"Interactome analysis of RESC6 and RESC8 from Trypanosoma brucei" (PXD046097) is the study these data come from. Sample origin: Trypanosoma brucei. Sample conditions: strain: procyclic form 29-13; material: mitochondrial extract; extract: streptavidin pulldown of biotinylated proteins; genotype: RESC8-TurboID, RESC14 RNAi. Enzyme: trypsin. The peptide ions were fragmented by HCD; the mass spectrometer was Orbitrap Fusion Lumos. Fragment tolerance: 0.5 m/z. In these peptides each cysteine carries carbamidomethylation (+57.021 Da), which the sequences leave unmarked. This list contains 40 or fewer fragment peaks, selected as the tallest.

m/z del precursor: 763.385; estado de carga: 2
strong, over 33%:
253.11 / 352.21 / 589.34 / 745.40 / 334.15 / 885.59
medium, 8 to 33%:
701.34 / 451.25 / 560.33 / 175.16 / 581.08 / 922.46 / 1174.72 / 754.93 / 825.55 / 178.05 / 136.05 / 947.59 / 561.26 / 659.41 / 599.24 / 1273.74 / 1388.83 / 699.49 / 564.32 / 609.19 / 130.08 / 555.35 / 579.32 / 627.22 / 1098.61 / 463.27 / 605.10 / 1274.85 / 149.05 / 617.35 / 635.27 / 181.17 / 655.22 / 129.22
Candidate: HDVVQFVHTNMAK
Conf.: very high, 99%
Close rivals: none in contention
Modifications: none
Formula: C67H104N20O19S
Calculated monoisotopic mass: 1524.7507 Da
Bond coverage: 9 of 12
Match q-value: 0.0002
Protein: Large ribosomal subunit protein uL4 (RPL4, P49669)
Taxon: Trypanosoma brucei
Fragment ions:
y4+: 463.27
y5+: 564.32
y6+: 701.34
y8+: 947.59
y10+: 1174.72
y11+: 1273.74
y12+: 1388.83
b2+: 253.11
b3+: 352.21
b4+: 451.25
b5+: 579.32
b7+: 825.55
b10++: 589.34
y1-H2O+: 129.22
y1-NH3+: 130.08
b3-H2O+: 334.15
y11+ isotope: 1274.85